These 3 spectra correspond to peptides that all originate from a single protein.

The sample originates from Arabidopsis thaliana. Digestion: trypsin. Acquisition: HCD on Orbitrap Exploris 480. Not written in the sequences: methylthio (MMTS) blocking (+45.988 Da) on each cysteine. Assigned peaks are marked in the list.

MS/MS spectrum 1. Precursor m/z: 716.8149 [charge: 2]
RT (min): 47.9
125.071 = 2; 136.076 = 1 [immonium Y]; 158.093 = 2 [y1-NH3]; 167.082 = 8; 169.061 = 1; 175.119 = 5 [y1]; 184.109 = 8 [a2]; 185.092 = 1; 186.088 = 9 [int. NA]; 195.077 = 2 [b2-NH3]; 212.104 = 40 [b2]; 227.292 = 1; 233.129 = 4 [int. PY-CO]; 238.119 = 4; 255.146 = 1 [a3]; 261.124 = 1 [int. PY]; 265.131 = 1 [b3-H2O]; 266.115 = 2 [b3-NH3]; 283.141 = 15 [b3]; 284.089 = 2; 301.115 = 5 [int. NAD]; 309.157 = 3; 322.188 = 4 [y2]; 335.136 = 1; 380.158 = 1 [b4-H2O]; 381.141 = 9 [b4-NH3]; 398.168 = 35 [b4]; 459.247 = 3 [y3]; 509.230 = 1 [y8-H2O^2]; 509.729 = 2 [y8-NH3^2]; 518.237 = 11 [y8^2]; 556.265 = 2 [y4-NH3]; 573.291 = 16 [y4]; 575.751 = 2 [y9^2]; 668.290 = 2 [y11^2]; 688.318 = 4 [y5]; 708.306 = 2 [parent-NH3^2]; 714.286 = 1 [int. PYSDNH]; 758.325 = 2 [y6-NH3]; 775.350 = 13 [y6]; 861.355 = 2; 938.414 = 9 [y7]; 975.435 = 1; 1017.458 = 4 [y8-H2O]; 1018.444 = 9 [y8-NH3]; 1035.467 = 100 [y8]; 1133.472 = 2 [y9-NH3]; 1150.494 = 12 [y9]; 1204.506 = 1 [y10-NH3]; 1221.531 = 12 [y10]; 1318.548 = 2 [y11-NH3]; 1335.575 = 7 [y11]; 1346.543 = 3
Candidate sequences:
* PNADPYSDNHFR (confidence 99%)

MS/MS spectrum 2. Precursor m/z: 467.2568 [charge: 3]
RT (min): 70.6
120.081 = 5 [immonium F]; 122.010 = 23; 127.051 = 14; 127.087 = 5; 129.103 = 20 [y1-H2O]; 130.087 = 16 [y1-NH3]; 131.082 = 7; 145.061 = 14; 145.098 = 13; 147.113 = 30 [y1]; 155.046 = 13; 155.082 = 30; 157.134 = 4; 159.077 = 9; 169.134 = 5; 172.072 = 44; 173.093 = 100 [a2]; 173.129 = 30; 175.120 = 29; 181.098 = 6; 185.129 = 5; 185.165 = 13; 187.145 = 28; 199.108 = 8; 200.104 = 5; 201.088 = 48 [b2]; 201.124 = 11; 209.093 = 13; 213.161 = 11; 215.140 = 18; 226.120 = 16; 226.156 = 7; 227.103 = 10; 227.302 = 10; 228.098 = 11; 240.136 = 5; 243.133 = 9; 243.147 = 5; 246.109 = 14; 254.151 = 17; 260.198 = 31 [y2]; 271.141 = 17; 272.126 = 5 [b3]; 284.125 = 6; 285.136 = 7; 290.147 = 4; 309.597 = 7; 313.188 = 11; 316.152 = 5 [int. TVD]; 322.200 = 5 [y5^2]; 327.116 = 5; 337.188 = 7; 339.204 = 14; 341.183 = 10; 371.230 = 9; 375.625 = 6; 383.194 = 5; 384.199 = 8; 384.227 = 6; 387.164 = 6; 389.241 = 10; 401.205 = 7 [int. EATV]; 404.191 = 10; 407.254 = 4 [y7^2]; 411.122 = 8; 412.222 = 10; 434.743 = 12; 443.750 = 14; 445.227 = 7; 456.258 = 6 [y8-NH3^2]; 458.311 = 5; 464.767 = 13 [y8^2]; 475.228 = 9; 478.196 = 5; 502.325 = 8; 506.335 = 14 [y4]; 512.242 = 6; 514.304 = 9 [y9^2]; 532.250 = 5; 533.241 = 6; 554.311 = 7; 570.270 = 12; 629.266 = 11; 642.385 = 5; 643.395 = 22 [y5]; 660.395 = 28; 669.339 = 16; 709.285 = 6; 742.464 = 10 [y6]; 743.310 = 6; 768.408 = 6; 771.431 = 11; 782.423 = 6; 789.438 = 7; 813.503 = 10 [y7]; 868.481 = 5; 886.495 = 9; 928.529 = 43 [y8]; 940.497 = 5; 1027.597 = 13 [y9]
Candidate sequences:
* AEATVDAVHFVLK (confidence 99%)

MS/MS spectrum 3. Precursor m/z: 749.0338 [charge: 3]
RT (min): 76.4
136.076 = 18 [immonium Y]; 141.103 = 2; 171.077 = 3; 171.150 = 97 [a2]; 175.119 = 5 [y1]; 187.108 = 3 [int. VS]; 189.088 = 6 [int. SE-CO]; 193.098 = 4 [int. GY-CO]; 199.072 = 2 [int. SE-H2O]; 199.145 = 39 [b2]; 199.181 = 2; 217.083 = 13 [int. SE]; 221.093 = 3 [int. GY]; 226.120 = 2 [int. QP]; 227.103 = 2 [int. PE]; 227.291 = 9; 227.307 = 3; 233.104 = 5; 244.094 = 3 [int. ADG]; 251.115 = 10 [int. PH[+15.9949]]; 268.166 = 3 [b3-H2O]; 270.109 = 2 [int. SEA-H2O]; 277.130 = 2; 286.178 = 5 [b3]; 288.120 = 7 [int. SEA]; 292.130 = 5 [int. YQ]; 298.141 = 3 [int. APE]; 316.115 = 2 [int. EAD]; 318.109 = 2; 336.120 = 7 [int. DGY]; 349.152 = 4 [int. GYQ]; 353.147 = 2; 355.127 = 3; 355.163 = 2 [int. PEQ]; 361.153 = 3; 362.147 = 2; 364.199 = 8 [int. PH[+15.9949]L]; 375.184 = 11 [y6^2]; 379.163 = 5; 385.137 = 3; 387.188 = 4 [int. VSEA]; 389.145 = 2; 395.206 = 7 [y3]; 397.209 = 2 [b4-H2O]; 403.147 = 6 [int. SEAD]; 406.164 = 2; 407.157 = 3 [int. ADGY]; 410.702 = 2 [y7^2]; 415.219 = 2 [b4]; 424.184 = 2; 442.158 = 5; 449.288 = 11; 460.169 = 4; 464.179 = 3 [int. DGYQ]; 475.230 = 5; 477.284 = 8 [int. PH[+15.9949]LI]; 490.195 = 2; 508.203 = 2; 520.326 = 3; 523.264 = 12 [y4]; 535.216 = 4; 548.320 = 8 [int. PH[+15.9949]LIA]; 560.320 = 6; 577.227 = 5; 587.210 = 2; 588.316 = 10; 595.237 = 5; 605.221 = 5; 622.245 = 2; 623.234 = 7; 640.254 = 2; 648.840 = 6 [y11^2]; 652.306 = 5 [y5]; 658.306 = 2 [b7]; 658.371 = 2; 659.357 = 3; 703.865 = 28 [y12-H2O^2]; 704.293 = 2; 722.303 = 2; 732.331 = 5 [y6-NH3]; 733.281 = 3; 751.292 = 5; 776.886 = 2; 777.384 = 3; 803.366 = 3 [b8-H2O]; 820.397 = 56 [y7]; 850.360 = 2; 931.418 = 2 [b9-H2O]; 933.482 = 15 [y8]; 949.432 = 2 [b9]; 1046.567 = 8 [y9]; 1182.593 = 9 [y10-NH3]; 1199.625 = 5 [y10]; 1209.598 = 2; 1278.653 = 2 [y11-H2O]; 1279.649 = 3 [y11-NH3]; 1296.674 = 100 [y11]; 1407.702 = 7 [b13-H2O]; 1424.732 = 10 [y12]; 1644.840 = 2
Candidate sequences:
* VVSEADGYQPH[+15.9949]LIAPEQGYR (confidence 90%)

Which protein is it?
Phragmoplastin DRP1C (DRP1C, Q8LF21).

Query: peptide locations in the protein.
VVSEADGYQPHLIAPEQGYR (390-409), AEATVDAVHFVLK (423-435), PNADPYSDNHFR (513-524).

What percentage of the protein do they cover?
Covered: 45 of 614 residues = 7%.